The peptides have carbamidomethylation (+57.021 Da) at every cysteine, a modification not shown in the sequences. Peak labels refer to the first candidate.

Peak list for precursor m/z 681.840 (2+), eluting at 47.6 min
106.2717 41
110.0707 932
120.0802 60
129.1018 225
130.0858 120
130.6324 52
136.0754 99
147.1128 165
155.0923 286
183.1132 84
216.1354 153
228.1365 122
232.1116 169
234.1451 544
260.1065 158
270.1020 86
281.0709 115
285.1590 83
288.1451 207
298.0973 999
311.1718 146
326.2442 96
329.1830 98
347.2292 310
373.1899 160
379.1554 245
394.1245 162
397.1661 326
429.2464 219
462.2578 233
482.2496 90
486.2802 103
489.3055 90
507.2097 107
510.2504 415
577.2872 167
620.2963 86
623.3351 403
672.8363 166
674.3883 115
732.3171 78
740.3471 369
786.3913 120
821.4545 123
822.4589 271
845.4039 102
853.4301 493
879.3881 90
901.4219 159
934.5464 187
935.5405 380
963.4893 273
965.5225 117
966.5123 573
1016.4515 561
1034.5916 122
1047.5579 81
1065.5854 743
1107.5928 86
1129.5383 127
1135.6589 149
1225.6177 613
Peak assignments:
mz,ion
147.11,y1 +K
234.15,y2 +S
347.23,y3 +L
462.26,y4 +D
577.29,y5 +D
740.35,y6 +Y
853.43,y7 +I
966.51,y8 +I
1065.59,y9 +V
1225.62,y10 +C
298.10,b2 +HC
397.17,b3 +V
510.25,b4 +I
623.34,b5 +I
786.39,b6 +Y
901.42,b7 +D
1016.45,b8 +D
1129.54,b9 +L
129.10,y1-H2O
130.09,y1-NH3
216.14,y2-H2O
379.16,b3-H2O
270.10,a2
672.84,p-H2O(2+)
232.11,internal CV-CO
260.11,internal CV
326.24,internal VII
373.19,internal CVI
394.12,internal YDD
507.21,internal IYDD
110.07,imm. H
136.08,imm. Y
Rank 1: HCVIIYDDLSK, 0.99
Monoisotopic mass: 1361.6649 Da
Explained intensity: 72%
Bond coverage: 10 of 10
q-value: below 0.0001
Protein match: ATP synthase subunit alpha (TGME49_204400, S8F8X7)
Position in protein: 315-325
Organism: Toxoplasma gondii
Likely co-fragmented peptide: LNTVLFANDVKK (2+, m/z 681.39): b2 228.14, b3 329.18, y4 489.31, y6 674.39, y7 821.45

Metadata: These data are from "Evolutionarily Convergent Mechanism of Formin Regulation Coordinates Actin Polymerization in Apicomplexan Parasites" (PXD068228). Sample: Toxoplasma gondii ME49. Conditions of this sample: strain: ME49; extract: in-gel tryptic digest. Proteins were proteolysed with trypsin. Tandem mass spectra were obtained on Orbitrap Eclipse.